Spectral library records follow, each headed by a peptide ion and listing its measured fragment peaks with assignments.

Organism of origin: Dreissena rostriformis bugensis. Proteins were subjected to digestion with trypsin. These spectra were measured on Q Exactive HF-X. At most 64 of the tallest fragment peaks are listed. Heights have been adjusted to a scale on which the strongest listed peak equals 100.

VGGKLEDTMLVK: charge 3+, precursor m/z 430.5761
101.071 5
102.055 20 Imm-E
104.053 7 Imm-M
120.081 32
129.102 100 a2
130.086 17 y1-NH3
136.076 9
143.082 6
143.118 5
145.061 10
147.113 26 y1
157.097 8 b2
161.092 7
171.076 34
173.056 27
173.129 8
175.119 24
183.113 5
186.124 12 a3
189.087 12
197.129 11
201.123 8
215.139 14
217.136 8
228.134 6
233.165 7
242.151 5
243.134 9
246.182 14 y2
249.160 6
271.141 7
300.119 49
318.129 9
338.218 9
345.225 6
356.230 12 int(GGKL)
359.266 6 y3
375.205 5
413.202 5
422.229 6
446.272 26
471.265 8
529.346 6
556.321 7
557.307 9
574.332 26 y5-NH3
588.318 10
590.247 5
591.349 8 y5
595.825 10 y11^2+
617.349 6
628.314 6
649.271 6
658.392 10
671.345 12
687.412 16
702.453 7
706.379 7 y6
745.419 15
746.414 22
832.388 9
835.423 19 y7
945.467 5
948.505 19 y8
Confidence: near certain, 99%

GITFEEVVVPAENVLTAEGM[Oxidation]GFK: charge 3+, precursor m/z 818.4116
120.081 42 Imm-F
129.103 18 y1-H2O
136.075 25
141.101 19
143.118 29 a2
147.113 20 y1
169.097 41
171.113 25 b2
173.093 16
221.128 18
229.119 19
244.093 22
254.149 21 b3-H2O
259.091 16
272.163 22 b3
277.119 17
298.140 47 int(PAE)
301.563 40
343.159 17 int(ENV)
351.202 16 y3
386.131 21
410.087 19
412.182 85 int(PAEN)
446.182 17
483.255 34
491.260 25 y5-CH4SO
507.211 20 int(TFEE)
511.250 69 int(PAENV)
531.272 65
555.257 37 y5
559.265 19
573.335 20
588.266 16
604.292 20
620.302 21 y6-CH4SO
621.294 30
644.378 16
663.292 17
677.313 22 b6
684.301 28 y6
691.340 37 y7-CH4SO
731.362 19
732.356 16
734.378 27
740.358 29 y14^2+
755.337 63 y7
762.365 17
776.381 36 b7
792.391 63 y8-CH4SO
833.441 21
856.386 97 y8
858.414 16
875.449 50 b8
905.474 73 y9-CH4SO
945.519 64
946.521 77 a9
956.513 17 b9-H2O
969.467 100 y9
974.516 28 b9
1068.530 16 y10
1069.552 16
1076.562 90
1132.612 33
1134.596 16
Confidence: near certain, 99%